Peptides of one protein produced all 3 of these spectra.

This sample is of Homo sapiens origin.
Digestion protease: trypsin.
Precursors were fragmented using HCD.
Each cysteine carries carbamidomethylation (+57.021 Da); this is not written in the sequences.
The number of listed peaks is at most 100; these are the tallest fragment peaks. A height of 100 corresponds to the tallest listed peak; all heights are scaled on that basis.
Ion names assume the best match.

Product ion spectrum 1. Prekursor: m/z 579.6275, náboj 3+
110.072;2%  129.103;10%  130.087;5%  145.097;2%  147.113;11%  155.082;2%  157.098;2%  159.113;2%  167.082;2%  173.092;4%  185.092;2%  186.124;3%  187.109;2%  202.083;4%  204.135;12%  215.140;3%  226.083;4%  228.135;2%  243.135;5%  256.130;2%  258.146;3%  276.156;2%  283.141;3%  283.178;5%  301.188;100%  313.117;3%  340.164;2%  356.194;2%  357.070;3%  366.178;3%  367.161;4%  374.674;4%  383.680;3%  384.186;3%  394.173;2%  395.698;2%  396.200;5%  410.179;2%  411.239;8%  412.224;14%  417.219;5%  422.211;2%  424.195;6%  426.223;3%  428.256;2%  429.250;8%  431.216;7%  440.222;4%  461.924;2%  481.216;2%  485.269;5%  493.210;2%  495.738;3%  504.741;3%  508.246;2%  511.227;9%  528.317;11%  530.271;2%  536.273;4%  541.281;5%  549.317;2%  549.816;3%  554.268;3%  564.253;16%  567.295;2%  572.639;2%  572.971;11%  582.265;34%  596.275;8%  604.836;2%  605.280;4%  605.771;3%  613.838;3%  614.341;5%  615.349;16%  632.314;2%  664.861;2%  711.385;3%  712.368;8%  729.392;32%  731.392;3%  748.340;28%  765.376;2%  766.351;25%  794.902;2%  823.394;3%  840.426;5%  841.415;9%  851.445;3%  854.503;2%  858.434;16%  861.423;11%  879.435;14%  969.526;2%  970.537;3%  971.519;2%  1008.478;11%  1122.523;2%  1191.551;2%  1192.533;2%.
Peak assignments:
- 147.113: y1+ +K
- 204.135: y2+ +G
- 301.188: y3+ +P
- 429.250: y4+ +Q
- 528.317: y5+ +V
- 615.349: y6+ +S
- 729.392: y7+ +N
- 858.434: y8+ +E
- 971.519: y9+ +L
- 173.092: b2+ +TA
- 424.195: b4+ +NH
- 511.227: b5+ +S
- 582.265: b6+ +A
- 340.164: b7++ +P
- 766.351: b8+ +S
- 383.680: b8++
- 879.435: b9+ +L
- 440.222: b9++
- 1008.478: b10+ +E
- 504.741: b10++
- 1122.523: b11+ +N
- 605.280: b12++ +S
- 129.103: y1-H2O+
- 130.087: y1-NH3+
- 186.124: y2-H2O+
- 187.109: y2-NH3+
- 283.178: y3-H2O+
- 411.239: y4-H2O+
- 412.224: y4-NH3+
- 711.385: y7-H2O+
- 712.368: y7-NH3+
- 356.194: y7-H2O++
- 840.426: y8-H2O+
- 841.415: y8-NH3+
- 155.082: b2-H2O+
- 564.253: b6-H2O+
- 748.340: b8-H2O+
- 374.674: b8-H2O++
- 861.423: b9-H2O+
- 431.216: b9-H2O++
- 495.738: b10-H2O++
- 1191.551: b12-H2O+
- 1192.533: b12-NH3+
- 596.275: b12-H2O++
- 145.097: a2+
- 396.200: a4+
- 554.268: a6+
- 851.445: a9+
- 157.098: PS-CO internal
- 167.082: PS-H2O internal
- 185.092: PS internal
- 202.083: NS internal
- 215.140: LE-CO internal
- 228.135: VQ internal
- 243.135: LE internal
- 256.130: SAP internal
- 283.141: QPG internal
- 410.179: ANHS internal
- 110.072: Imm-H
Candidate sequences:
  TANHSAPSLENSVQPGK, probability 99%

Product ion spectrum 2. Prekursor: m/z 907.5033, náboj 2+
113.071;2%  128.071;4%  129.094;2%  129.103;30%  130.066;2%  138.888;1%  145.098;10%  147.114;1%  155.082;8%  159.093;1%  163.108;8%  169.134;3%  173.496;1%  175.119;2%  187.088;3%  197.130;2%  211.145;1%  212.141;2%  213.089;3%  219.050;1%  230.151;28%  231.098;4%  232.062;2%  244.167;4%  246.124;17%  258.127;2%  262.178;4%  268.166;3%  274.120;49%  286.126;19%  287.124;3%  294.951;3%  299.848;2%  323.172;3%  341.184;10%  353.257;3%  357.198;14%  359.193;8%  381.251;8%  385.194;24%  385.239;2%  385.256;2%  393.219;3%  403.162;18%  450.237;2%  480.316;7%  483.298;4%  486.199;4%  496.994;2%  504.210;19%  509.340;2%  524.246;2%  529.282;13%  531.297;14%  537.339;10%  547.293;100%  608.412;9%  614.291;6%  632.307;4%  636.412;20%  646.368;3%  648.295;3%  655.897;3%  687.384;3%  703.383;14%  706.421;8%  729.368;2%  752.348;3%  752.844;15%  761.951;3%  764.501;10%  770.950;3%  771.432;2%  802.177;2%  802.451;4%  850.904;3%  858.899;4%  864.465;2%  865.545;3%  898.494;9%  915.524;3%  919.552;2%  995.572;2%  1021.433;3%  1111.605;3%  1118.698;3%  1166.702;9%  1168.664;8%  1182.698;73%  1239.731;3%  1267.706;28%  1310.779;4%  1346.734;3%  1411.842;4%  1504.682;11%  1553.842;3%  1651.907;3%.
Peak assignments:
- 147.114: y1+ +K
- 393.219: y3+ +M(+15.99)V
- 450.237: y4+ +G
- 547.293: y5+ +P
- 646.368: y6+ +V
- 703.383: y7+ +G
- 802.451: y8+ +V
- 915.524: y9+ +L
- 1182.698: y12+ +PGL
- 1310.779: y13+ +K
- 655.897: y13++
- 1411.842: y14+ +T
- 706.421: y14++
- 770.950: y15++ +E
- 274.120: b2+ +SW
- 403.162: b3+ +E
- 504.210: b4+ +T
- 632.307: b5+ +K
- 729.368: b6+ +P
- 1111.605: b10+
- 1267.706: b12+ +GV
- 129.103: y1-H2O+
- 483.298: y5-CH4SO+
- 1118.698: y12-CH4SO+
- 761.951: y15-H2O++
- 486.199: b4-H2O+
- 614.291: b5-H2O+
- 1346.734: b13-H2O+
- 246.124: a2+
- 898.494: prec-H2O++
- 155.082: PG internal
- 169.134: VP-CO internal
- 197.130: VP internal
- 212.141: TK-H2O internal
- 213.089: ET-H2O internal
- 230.151: TK internal
- 231.098: ET internal
- 268.166: PGL internal
- 341.184: ETK-H2O internal
- 359.193: ETK internal
- 381.251: PGLL internal
- 480.316: PGLLV internal
- 537.339: PGLLVG internal
- 159.093: Imm-W
Candidate sequences:
  SWETKPGLLVGVPGM(+15.99)VK, probability 99%

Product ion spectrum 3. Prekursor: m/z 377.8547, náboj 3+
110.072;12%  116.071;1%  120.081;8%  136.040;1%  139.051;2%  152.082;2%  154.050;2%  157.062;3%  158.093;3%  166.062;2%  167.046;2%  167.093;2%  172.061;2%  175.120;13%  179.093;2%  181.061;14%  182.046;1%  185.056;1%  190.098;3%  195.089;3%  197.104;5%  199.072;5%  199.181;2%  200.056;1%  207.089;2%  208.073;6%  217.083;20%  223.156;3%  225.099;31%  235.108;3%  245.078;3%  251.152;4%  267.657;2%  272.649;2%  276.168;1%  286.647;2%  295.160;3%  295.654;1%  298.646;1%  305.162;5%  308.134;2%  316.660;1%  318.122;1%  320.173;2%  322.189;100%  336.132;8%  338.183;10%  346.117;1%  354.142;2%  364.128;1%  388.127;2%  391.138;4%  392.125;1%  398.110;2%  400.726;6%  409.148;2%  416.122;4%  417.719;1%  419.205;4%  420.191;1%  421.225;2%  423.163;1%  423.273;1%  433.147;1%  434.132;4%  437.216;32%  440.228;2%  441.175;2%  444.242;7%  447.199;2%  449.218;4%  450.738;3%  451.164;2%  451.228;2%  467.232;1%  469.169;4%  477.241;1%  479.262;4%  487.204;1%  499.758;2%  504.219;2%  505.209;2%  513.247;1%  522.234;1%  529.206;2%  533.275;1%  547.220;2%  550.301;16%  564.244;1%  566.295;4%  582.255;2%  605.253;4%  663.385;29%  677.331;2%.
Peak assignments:
- 175.120: y1+ +R
- 322.189: y2+ +F
- 437.216: y3+ +D
- 550.301: y4+ +I
- 663.385: y5+ +L
- 400.726: y6++ +H
- 444.242: y7++ +S
- 245.078: b2+ +N(+0.98)E
- 469.169: b4+ +SH
- 582.255: b5+ +L
- 158.093: y1-NH3+
- 305.162: y2-NH3+
- 419.205: y3-H2O+
- 420.191: y3-NH3+
- 533.275: y4-NH3+
- 499.758: y8-H2O++
- 451.164: b4-H2O+
- 564.244: b5-H2O+
- 677.331: b6-H2O+
- 217.083: a2+
- 441.175: a4+
- 197.104: SH-CO internal
- 207.089: SH-H2O internal
- 223.156: HL-CO internal
- 225.099: SH internal
- 251.152: HL internal
- 320.173: SHL-H2O internal
- 336.132: ESH-H2O internal
- 338.183: SHL internal
- 354.142: ESH internal
- 479.262: HLID internal
- 110.072: Imm-H
- 120.081: Imm-F
Candidate sequences:
  N(+0.98)ESHLIDFR, probability 99%

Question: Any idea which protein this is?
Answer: Glutathione hydrolase 7 (GGT7, Q9UJ14).

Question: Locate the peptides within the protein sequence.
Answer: NESHLIDFR (198-206), SWETKPGLLVGVPGMVK (221-237), TANHSAPSLENSVQPGK (521-537).

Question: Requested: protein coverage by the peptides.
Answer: Residue count: 43 covered of 662 total (6%).